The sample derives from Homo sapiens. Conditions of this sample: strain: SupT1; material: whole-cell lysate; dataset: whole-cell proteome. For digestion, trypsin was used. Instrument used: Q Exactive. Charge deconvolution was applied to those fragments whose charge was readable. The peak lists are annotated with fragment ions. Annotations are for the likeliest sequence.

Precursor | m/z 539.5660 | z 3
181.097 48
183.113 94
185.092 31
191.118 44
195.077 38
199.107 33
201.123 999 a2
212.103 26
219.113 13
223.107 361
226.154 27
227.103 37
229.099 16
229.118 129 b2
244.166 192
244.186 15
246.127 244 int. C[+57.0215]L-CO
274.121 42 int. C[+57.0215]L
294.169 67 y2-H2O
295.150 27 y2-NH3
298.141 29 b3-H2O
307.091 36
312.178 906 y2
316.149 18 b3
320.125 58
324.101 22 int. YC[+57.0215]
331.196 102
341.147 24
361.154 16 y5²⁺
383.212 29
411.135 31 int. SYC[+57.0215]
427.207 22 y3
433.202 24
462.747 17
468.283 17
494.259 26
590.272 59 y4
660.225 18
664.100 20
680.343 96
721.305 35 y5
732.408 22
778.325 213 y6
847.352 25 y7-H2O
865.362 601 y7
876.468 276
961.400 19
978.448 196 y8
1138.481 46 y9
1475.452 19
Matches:
- DLSYC[+57.0215]LSGMYDHR (0.99)
Calculated mass: 1615.6759 Da
Bond coverage: 10 of 12
Observed mass: 1615.676 Da